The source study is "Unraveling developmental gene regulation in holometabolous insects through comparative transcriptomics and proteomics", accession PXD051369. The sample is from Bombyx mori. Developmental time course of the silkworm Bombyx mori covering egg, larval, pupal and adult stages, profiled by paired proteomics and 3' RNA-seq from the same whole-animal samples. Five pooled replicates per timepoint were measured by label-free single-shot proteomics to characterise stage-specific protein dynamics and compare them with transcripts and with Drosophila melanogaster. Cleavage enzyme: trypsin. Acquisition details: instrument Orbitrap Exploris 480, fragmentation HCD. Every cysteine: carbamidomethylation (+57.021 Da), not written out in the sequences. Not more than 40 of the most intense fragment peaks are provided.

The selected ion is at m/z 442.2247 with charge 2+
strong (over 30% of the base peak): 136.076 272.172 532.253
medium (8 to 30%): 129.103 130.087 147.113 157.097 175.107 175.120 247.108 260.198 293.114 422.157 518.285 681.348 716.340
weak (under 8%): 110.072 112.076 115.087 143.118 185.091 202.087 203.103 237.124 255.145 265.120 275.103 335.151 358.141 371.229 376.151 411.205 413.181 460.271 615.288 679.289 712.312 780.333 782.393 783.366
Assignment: TTYEEIK [0.99]
Modified residues: none | Formula: C39H62N8O15 | Monoisotopic mass: 882.4335 Da | Mass error: +1.6 ppm | Bond coverage: 5 of 6 | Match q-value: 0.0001 | From protein: Actin-depolymerizing factor 1 (100101180, Q1HPP5) | Measured neutral mass: 882.435 Da
Peak assignments:
129.103 → y1-H2O
130.087 → y1-NH3
136.076 → Imm-Y
147.113 → y1
175.107 → a2
185.091 → b2-H2O
203.103 → b2
260.198 → y2
371.229 → y3-H2O
422.157 → internal YEE
518.285 → y4
681.348 → y5
782.393 → y6